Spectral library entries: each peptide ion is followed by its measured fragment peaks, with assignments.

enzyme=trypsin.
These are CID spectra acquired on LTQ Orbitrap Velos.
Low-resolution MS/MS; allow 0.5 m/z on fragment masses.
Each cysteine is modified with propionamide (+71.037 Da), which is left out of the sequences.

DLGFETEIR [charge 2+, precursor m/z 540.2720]
175.03	2	y1+
201.03	27	a2+
229.03	20	b2+
283.04	3	?
286.10	12	b3+
288.14	7	y2+
388.27	3	?
397.81	2	?
400.24	2	y3-NH3+
405.18	13	a4+
417.19	14	y3+
425.25	2	?
426.25	6	?
433.17	22	b4+
458.72	5	?
459.46	2	?
481.29	3	?
482.82	3	?
507.11	6	?
512.22	3	?
518.22	37	y4+
520.18	2	?
521.34	5	?
522.30	18	?
523.17	9	?
527.99	12	?
528.74	2	?
529.50	2	?
531.10	40	precursor-H2O++
531.78	7	?
562.26	12	b5+
587.73	4	?
606.21	3	?
628.08	3	?
629.25	4	y5-H2O+
630.63	4	?
631.51	8	?
643.67	3	?
644.51	3	?
645.54	3	?
647.32	66	y5+
648.33	8	y5+ isotope
658.30	4	?
663.38	5	b6+
680.38	5	?
687.08	4	?
688.17	6	?
689.03	5	?
691.83	2	?
692.75	4	?
702.22	5	?
703.16	6	?
730.47	2	?
736.74	4	?
753.61	3	?
774.48	5	?
792.23	5	b7+
794.41	18	y6+
795.49	2	y6+ isotope
833.51	3	?
851.44	100	y7+
852.40	16	y7+ isotope
905.44	6	b8+
974.51	2	?
Certainty: firm